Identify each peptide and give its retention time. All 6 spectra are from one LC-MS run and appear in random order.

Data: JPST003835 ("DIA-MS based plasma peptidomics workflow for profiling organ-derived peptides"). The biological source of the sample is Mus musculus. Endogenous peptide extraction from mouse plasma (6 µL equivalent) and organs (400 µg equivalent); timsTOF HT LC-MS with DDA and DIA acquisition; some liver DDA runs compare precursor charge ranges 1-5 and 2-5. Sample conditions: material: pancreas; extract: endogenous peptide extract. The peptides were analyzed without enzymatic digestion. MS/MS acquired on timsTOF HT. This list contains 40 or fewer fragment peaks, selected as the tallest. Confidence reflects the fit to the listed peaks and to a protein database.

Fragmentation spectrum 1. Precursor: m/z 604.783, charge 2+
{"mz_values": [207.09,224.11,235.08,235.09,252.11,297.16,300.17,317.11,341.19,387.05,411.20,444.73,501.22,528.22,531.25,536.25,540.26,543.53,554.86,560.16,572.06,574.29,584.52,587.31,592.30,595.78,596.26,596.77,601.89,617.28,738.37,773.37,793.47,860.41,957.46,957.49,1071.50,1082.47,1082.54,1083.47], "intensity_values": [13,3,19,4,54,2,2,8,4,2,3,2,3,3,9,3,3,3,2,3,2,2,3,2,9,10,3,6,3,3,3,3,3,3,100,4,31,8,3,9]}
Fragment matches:
* 617.28 = y4
* 773.37 = y5 +R
* 860.41 = y6 +S
* 957.46 = y7 +P
* 1071.50 = y8 +N
* 536.25 = y8^2
* 252.11 = b2 +HN
* 592.30 = b5 +PSR
* 531.25 = b8^2 +PWW
* 235.08 = b2-NH3
* 574.29 = b5-H2O
* 224.11 = a2
* 595.78 = precursor-H2O^2
* 596.26 = precursor-NH3^2
* 341.19 = int(PSR)
Rank 1: HNPSRPWWE (confidence 99%)
Retention time: 18.8 min

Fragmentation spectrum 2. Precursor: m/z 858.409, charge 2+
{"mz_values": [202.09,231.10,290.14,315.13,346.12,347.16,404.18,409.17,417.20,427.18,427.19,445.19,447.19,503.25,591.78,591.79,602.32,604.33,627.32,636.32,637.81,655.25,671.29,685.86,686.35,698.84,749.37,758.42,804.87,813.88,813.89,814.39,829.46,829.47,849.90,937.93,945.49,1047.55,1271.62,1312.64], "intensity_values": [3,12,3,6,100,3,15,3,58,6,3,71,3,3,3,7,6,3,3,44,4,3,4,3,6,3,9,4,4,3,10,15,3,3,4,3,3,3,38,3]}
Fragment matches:
* 290.14 = y3 +AEA
* 347.16 = y4 +G
* 404.18 = y5 +G
* 503.25 = y6 +V
* 602.32 = y7 +V
* 758.42 = y8 +R
* 829.46 = y9 +A
* 1271.62 = y13
* 636.32 = y13^2
* 685.86 = y14^2 +V
* 231.10 = b2 +TE
* 346.12 = b3 +D
* 445.19 = b4 +V
* 671.29 = b6 +PE
* 1312.64 = b12
* 749.37 = b15^2 +GGA
* 813.89 = b16^2 +E
* 627.32 = y13-H2O^2
* 427.18 = b4-H2O
* 804.87 = b16-H2O^2
* 417.20 = a4
* 849.90 = precursor-NH3^2
* 315.13 = int(GGAE)
* 814.39 = b16^2 M+1
Rank 1: TEDVPETDARVVGGAEA (confidence 99%)
Retention time: 18.3 min

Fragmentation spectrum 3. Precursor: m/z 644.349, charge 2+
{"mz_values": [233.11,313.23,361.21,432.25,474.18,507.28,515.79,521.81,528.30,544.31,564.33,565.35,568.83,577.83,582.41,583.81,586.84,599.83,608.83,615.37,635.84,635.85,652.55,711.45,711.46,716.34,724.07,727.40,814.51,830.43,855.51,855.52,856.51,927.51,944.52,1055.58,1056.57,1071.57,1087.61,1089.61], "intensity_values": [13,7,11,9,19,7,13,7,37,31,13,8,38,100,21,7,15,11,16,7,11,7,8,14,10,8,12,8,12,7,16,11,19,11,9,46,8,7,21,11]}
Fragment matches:
* 233.11 = y2 +VD
* 361.21 = y3 +K
* 432.25 = y4 +A
* 814.51 = y7 +IRL
* 515.79 = y9^2 +SE
* 1087.61 = y10 +G
* 544.31 = y10^2
* 608.83 = y11^2 +E
* 474.18 = b5
* 1055.58 = b10
* 528.30 = b10^2
* 577.83 = b11^2 +V
* 507.28 = y9-NH3^2
* 599.83 = y11-H2O^2
* 568.83 = b11-H2O^2
* 635.84 = precursor-NH3^2
Rank 1: AEGSEIRLAKVD (confidence 99%)
Retention time: 15.6 min

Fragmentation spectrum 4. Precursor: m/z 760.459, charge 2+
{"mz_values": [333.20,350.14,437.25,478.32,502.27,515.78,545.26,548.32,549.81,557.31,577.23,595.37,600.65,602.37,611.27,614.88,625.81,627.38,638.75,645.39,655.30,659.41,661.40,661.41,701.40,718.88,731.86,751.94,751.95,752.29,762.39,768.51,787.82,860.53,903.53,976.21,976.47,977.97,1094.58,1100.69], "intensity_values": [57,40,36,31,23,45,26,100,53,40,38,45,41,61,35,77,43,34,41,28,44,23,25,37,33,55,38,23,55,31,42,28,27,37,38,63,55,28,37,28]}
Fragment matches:
* 333.20 = y2 +KW
* 602.37 = y4 +IR
* 1100.69 = y9
* 614.88 = y11^2 +GA
* 548.32 = b5
* 661.40 = b6 +L
* 701.40 = b7-NH3
* 751.95 = precursor-NH3^2
Rank 1: KYGAKLGTVIRKW (confidence 95%)
Retention time: 16.9 min

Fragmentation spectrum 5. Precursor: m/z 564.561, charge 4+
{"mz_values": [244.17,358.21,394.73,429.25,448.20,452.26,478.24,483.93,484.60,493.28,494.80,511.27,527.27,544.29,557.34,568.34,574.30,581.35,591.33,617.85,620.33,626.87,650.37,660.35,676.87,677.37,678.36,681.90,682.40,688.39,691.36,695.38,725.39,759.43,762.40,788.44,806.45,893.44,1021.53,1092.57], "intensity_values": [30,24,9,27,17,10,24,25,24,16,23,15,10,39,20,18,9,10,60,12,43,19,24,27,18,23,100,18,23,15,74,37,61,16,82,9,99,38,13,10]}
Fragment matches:
* 244.17 = y2 +PK
* 358.21 = y3 +N
* 544.29 = y4 +W
* 691.36 = y5 +F
* 762.40 = y6 +A
* 893.44 = y7 +M
* 1021.53 = y8 +K
* 511.27 = y8^2
* 1092.57 = y9 +A
* 620.33 = y10^2 +F
* 676.87 = y11^2 +I
* 725.39 = y12^2 +P
* 483.93 = y12^3
* 478.24 = b4
* 591.33 = b5 +L
* 678.36 = b6 +S
* 806.45 = b7 +K
* 452.26 = b8^2 +P
* 617.85 = b11^2 +IFA
* 681.90 = b12^2 +K
* 527.27 = y4-NH3
* 574.30 = b5-NH3
* 660.35 = b6-H2O
* 788.44 = b7-H2O
* 394.73 = b7-H2O^2
* 650.37 = a6
* 429.25 = int(PIFA)
* 448.20 = int(FWN)
* 557.34 = int(PIFAK)
* 688.39 = int(PIFAKM)
* 677.37 = y11^2 M+1
* 682.40 = b12^2 M+1
Rank 1: SSRFLSKPIFAKMAFWNPK (confidence 99%)
Retention time: 33.9 min

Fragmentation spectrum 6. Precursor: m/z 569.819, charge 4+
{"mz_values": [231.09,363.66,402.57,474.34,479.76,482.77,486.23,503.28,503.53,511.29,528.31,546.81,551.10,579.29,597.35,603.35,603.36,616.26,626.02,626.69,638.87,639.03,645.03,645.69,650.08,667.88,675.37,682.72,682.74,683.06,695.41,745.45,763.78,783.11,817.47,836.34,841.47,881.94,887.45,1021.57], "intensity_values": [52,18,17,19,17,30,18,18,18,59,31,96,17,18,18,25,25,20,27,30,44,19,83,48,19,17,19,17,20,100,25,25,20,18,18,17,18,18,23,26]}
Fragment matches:
* 474.34 = y4
* 817.47 = y7 +DVE
* 482.77 = y8^2 +F
* 1021.57 = y9 +G
* 511.29 = y9^2
* 546.81 = y10^2 +A
* 603.35 = y11^2 +L
* 402.57 = y11^3
* 638.87 = y12^2 +A
* 695.41 = y13^2 +L
* 626.02 = y18^3
* 645.03 = y19^3 +G
* 682.72 = y20^3 +L
* 231.09 = b2 +TE
* 887.45 = b9
Rank 1: TELGSGDKVLALAGFDVEKAKK (confidence 99%)
Retention time: 30.1 min